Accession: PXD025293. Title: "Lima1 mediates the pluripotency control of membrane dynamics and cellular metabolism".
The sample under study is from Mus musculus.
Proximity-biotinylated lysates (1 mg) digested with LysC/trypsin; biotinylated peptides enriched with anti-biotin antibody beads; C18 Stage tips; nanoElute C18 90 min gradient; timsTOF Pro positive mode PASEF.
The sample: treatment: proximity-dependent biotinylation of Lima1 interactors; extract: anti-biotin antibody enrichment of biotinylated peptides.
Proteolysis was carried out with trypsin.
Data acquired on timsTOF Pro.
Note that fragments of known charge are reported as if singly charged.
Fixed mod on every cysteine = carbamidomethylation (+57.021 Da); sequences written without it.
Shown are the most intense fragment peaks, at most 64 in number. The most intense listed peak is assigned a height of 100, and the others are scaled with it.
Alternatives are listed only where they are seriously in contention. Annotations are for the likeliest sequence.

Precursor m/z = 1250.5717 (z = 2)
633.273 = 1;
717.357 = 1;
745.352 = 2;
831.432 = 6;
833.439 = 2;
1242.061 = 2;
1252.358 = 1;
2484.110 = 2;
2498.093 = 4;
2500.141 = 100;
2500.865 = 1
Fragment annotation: [(831.432, "y7"), (745.352, "b7"), (717.357, "y6-NH3"), (1242.061, "precursor-NH3++"), (2500.141, "precursor")]
Top candidate: LGCSDVINYSGNLM(+15.99)EPPFQSQK (60%)